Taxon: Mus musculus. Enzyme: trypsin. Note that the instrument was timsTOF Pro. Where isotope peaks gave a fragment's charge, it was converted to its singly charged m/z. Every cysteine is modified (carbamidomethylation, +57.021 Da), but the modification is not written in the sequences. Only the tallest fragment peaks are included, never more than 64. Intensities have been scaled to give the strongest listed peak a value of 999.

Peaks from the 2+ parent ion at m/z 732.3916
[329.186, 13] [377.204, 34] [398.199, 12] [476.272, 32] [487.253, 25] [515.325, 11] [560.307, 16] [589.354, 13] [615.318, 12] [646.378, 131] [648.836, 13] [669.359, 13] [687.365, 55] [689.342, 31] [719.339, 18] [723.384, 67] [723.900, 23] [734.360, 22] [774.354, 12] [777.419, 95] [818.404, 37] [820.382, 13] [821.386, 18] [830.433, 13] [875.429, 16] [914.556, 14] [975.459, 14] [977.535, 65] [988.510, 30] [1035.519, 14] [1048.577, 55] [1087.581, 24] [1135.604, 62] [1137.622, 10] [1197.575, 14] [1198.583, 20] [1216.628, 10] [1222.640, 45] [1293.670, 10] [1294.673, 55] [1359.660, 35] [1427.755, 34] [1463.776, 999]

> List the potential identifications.
VAASSAK[+72.0211]MGLVETK (0.90)

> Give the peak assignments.
b4 329.186 | y3 377.204 | b5-H2O 398.199 | y4 476.272 | b6 487.253 | y5 589.354 | y6 646.378 | b7-H2O 669.359 | b7 687.365 | p-H2O++ 723.384 | y7 777.419 | b8 818.404 | b9 875.429 | y8 977.535 | b10 988.510 | y9 1048.577 | b11 1087.581 | y10 1135.604 | b12 1216.628 | y11 1222.640 | y12 1293.670 | p 1463.776